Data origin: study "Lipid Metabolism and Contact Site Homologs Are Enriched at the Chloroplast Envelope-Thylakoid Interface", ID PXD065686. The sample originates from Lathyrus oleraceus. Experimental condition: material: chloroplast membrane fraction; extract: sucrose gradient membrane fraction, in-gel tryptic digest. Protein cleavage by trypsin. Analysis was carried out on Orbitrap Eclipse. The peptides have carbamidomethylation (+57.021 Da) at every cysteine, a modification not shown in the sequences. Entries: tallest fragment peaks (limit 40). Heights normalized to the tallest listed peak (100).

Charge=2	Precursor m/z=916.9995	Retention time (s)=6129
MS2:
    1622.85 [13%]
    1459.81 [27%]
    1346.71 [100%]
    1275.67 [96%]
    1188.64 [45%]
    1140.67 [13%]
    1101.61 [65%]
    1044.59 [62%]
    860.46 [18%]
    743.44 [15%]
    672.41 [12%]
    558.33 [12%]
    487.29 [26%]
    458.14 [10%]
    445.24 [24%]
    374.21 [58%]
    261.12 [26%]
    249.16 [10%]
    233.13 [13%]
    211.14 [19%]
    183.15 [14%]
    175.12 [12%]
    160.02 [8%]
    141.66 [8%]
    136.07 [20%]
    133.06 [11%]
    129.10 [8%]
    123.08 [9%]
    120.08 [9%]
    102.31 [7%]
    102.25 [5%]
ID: LPYLASSGPGFALLEAAR (confidence 0.99)
Cleavages seen: 11 of 17
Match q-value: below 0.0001
Protein's organism: Pisum sativum
Matched peaks:
| m/z | ion |
|---|---|
| 120.08 | imm(F) |
| 136.07 | imm(Y) |
| 175.12 | y1 |
| 183.15 | a2 |
| 211.14 | b2 |
| 233.13 | internal PY-CO |
| 261.12 | internal PY |
| 374.21 | b3 |
| 445.24 | internal PYLA |
| 487.29 | b4 |
| 558.33 | b5 |
| 672.41 | y6 |
| 743.44 | y7 |
| 860.46 | y17++ |
| 1044.59 | y10 |
| 1101.61 | y11 |
| 1188.64 | y12 |
| 1275.67 | y13 |
| 1346.71 | y14 |
| 1459.81 | y15 |
| 1622.85 | y16 |